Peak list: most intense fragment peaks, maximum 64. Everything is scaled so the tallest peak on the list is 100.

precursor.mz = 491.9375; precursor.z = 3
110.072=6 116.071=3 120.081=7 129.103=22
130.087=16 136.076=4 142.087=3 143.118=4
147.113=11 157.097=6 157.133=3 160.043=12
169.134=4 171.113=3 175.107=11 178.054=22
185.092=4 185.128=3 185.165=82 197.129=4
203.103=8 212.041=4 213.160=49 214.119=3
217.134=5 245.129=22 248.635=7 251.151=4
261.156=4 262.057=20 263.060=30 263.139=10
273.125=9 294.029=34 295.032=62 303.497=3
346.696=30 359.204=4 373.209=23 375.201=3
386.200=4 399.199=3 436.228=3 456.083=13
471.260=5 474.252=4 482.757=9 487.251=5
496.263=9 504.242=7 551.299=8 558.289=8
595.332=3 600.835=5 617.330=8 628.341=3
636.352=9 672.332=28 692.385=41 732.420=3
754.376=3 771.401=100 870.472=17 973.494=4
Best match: TTAVKDQLIENNK
Estimated probability: 90%
Modifications: none
Monoisotopic mass: 1472.7835 Da
Bonds covered: 9 of 12
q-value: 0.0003
Protein: Isoleucine--tRNA ligase (ileS, A0A3D9KI96)
Position in protein: 405-417
Order not shown by the fragments: D6-L8
Interpreted peaks:
110.072=6(unknown) 116.071=3(unknown) 120.081=7(unknown) 129.103=22(y1-H2O)
130.087=16(y1-NH3) 136.076=4(unknown) 142.087=3(unknown) 143.118=4(unknown)
147.113=11(y1) 157.097=6(unknown) 157.133=3(unknown) 160.043=12(unknown)
169.134=4(unknown) 171.113=3(unknown) 175.107=11(a2) 178.054=22(unknown)
185.092=4(b2-H2O) 185.128=3(unknown) 185.165=82(unknown) 197.129=4(unknown)
203.103=8(b2) 212.041=4(unknown) 213.160=49(unknown) 214.119=3(unknown)
217.134=5(unknown) 245.129=22(unknown) 248.635=7(unknown) 251.151=4(unknown)
261.156=4(y2) 262.057=20(unknown) 263.060=30(unknown) 263.139=10(unknown)
273.125=9(unknown) 294.029=34(unknown) 295.032=62(unknown) 303.497=3(unknown)
346.696=30(unknown) 359.204=4(unknown) 373.209=23(b4) 375.201=3(y3)
386.200=4(unknown) 399.199=3(unknown) 436.228=3(unknown) 456.083=13(unknown)
471.260=5(unknown) 474.252=4(unknown) 482.757=9(unknown) 487.251=5(y8 2+)
496.263=9(unknown) 504.242=7(y4) 551.299=8(y9 2+) 558.289=8(unknown)
595.332=3(unknown) 600.835=5(y10 2+) 617.330=8(y5) 628.341=3(unknown)
636.352=9(y11 2+) 672.332=28(unknown) 692.385=41(unknown) 732.420=3(unknown)
754.376=3(unknown) 771.401=100(unknown) 870.472=17(unknown) 973.494=4(y8)

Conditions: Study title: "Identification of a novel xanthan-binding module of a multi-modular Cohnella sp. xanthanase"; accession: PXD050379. The sample was obtained from Cohnella sp. The sample: strain: 56 VKM B-36720; genome: JAZDQE000000000; material: culture supernatant (secretome); extract: in-gel tryptic digest. For digestion, trypsin was used. Measured on Q Exactive HF (HCD).